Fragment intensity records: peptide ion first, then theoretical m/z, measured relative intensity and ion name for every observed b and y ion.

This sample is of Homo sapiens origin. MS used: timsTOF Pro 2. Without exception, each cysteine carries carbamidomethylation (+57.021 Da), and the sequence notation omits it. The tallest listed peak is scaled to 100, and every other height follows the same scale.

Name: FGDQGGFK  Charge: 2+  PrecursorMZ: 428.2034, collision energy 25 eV
294.181 ... 24 <y2> | 320.124 ... 24 <b3> | 351.203 ... 27 <y3> | 408.224 ... 21 <y4> | 505.204 ... 42 <b5> | 536.283 ... 61 <y5>
562.226 ... 17 <b6> | 651.310 ... 39 <y6> | 708.331 ... 100 <y7>

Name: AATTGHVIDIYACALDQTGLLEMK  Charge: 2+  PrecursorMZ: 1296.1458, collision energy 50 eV
402.198 ... 100 <b5> | 638.326 ... 20 <b7> | 751.410 ... 40 <b8> | 791.433 ... 22 <y7> | 866.437 ... 46 <b9> | 919.492 ... 54 <y8>
1672.800 ... 20 <b16>

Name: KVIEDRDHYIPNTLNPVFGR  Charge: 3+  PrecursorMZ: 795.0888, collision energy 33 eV
341.255 ... 18 <b3> | 497.259 ... 52 <b8(2+)> | 557.804 ... 68 <y10(2+)> | 575.330 ... 37 <y5> | 578.791 ... 90 <b9(2+)> | 585.324 ... 6 <b5>
614.346 ... 23 <y11(2+)> | 635.333 ... 100 <b10(2+)> | 683.859 ... 18 <b11(2+)> | 689.373 ... 62 <y6> | 740.881 ... 31 <b12(2+)> | 741.425 ... 38 <b6>
764.407 ... 21 <y13(2+)> | 802.457 ... 15 <y7> | 821.920 ... 17 <y14(2+)> | 847.947 ... 40 <b14(2+)> | 856.452 ... 6 <b7> | 903.505 ... 27 <y8>
904.968 ... 12 <b15(2+)> | 993.511 ... 5 <b8> | 1017.548 ... 15 <y9> | 1022.006 ... 32 <y17(2+)> | 1078.548 ... 42 <y18(2+)> | 1114.600 ... 69 <y10>
1128.082 ... 26 <y19(2+)> | 1156.575 ... 13 <b9> | 1227.684 ... 23 <y11> | 1269.659 ... 25 <b10>

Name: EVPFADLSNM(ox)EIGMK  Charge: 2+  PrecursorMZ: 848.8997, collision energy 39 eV
335.175 ... 19 <y3> | 448.259 ... 23 <y4> | 544.277 ... 100 <b5> | 724.337 ... 19 <y6> | 838.380 ... 25 <y7> | 859.420 ... 19 <b8>
1038.496 ... 50 <y9> | 1153.523 ... 44 <y10> | 1224.560 ... 21 <y11> | 1249.541 ... 44 <b11> | 1468.681 ... 19 <y13>

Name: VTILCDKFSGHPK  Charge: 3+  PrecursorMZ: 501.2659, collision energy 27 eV
244.166 ... 98 <y2> | 381.224 ... 58 <y3> | 438.246 ... 36 <y4> | 458.238 ... 28 <y8(2+)> | 525.278 ... 64 <y5> | 538.253 ... 100 <y9(2+)>
594.795 ... 36 <y10(2+)> | 651.337 ... 38 <y11(2+)> | 672.346 ... 47 <y6> | 701.861 ... 40 <y12(2+)> | 702.349 ... 22 <b6> | 800.441 ... 15 <y7>
915.468 ... 42 <y8> | 1075.499 ... 14 <y9> | 1188.583 ... 7 <y10>

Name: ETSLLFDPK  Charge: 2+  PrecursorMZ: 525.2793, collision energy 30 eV
244.166 ... 50 <y2> | 506.261 ... 18 <y4> | 619.345 ... 68 <y5> | 732.429 ... 100 <y6> | 819.461 ... 77 <y7> | 920.509 ... 89 <y8>

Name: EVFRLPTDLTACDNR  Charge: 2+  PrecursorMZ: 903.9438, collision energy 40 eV
229.118 ... 86 <b2> | 289.162 ... 50 <y2> | 532.288 ... 20 <b4> | 635.257 ... 24 <y5> | 645.372 ... 24 <b5> | 736.304 ... 42 <y6>
742.425 ... 22 <b6> | 849.388 ... 100 <y7> | 958.499 ... 46 <b8> | 1172.631 ... 28 <b10> | 1243.668 ... 40 <b11> | 1275.600 ... 20 <y11>
1518.726 ... 44 <b13>

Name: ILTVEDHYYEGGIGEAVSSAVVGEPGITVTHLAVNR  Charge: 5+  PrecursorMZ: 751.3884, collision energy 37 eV
388.230 ... 100 <y3> | 505.791 ... 25 <y9(2+)> | 562.333 ... 44 <y10(2+)> | 572.352 ... 12 <y5> | 632.298 ... 54 <b10(2+)> | 639.370 ... 60 <y12(2+)>
689.320 ... 72 <b12(2+)> | 703.891 ... 62 <y13(2+)> | 709.410 ... 11 <y6> | 732.402 ... 87 <y14(2+)> | 774.372 ... 46 <b14(2+)> | 781.936 ... 11 <y15(2+)>
810.458 ... 11 <y7> | 866.989 ... 54 <y17(2+)> | 909.526 ... 46 <y8> | 954.021 ... 52 <y19(2+)> | 1010.574 ... 11 <y9> | 1277.732 ... 69 <y12>
1377.632 ... 11 <b12> | 1463.797 ... 11 <y14> | 1547.738 ... 11 <b14>

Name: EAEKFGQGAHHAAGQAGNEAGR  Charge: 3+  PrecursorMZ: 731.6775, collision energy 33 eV
569.771 ... 61 <y12(2+)> | 596.778 ... 62 <b11(2+)> | 603.284 ... 35 <y6> | 632.297 ... 43 <b12(2+)> | 638.300 ... 91 <y13(2+)> | 674.322 ... 83 <y7>
702.330 ... 21 <y15(2+)> | 794.870 ... 100 <y17(2+)> | 795.874 ... 41 <b16(2+)> | 859.402 ... 28 <y9> | 868.404 ... 22 <y18(2+)> | 930.439 ... 34 <y10>
945.928 ... 25 <b19(2+)> | 1001.476 ... 10 <y11> | 1055.490 ... 20 <b10>